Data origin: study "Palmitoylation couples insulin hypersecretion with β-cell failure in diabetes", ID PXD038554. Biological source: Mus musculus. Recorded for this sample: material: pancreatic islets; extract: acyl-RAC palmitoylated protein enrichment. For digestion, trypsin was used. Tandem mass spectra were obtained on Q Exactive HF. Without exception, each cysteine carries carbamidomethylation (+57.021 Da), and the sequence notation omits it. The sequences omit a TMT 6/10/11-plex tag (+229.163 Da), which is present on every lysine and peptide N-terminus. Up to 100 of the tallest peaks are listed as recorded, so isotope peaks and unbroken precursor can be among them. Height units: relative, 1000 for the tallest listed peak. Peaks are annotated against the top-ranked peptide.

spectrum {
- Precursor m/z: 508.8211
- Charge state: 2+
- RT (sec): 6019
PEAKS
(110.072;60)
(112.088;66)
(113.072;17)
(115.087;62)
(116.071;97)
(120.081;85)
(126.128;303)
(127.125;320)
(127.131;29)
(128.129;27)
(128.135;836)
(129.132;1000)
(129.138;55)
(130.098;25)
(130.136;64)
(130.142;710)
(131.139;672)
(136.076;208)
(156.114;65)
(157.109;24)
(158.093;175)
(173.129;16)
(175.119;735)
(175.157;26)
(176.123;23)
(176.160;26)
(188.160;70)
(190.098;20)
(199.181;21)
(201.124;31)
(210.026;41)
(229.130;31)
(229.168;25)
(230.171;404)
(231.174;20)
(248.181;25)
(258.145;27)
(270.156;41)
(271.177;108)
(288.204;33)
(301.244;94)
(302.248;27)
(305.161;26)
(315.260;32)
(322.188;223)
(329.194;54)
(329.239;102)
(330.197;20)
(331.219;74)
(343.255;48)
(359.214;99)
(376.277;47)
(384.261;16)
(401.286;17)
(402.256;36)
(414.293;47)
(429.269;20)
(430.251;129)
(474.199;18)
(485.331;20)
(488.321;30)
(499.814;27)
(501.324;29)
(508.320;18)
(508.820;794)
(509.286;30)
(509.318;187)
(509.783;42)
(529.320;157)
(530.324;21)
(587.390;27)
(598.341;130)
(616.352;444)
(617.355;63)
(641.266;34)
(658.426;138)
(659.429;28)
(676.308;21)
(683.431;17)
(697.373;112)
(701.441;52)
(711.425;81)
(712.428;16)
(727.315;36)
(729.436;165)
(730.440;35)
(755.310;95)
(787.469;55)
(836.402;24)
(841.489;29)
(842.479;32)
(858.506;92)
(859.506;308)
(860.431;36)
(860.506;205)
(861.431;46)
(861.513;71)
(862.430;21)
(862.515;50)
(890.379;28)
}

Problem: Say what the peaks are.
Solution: 175.119: y(1); 288.204: y(2); 401.286: y(3); 488.321: y(4); 587.390: y(5); 658.426: y(6); 359.214: b(1); 430.251: b(2); 529.320: b(3); 616.352: b(4); 729.436: b(5); 157.109: y(1)-H2O; 158.093: y(1)-NH3; 271.177: y(2)-NH3; 384.261: y(3)-NH3; 598.341: b(4)-H2O; 711.425: b(5)-H2O; 331.219: a(1); 402.256: a(2); 501.324: a(3); 701.441: a(5); 499.814: p-H2O^2; 508.820: p^2; 173.129: internal SL-CO; 201.124: internal SL; 258.145: internal AVS; 112.088: immonium R-NH3; 230.171: whole tag; 126.128: reporter; 127.125: reporter; 127.131: reporter; 128.129: reporter; 128.135: reporter; 129.132: reporter; 129.138: reporter; 130.136: reporter; 130.142: reporter; 131.139: reporter; 176.123: y(1) iso1; 231.174: whole tag iso1; 509.318: p^2 iso1; 530.324: b(3) iso1; 617.355: b(4) iso1; 659.429: y(6) iso1; 712.428: b(5)-H2O iso1; 730.440: b(5) iso1

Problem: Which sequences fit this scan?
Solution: EAVSLLR
P(correct): 99%

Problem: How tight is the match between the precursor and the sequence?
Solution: The m/z calculates to 508.8187, so the error is +4.7 ppm.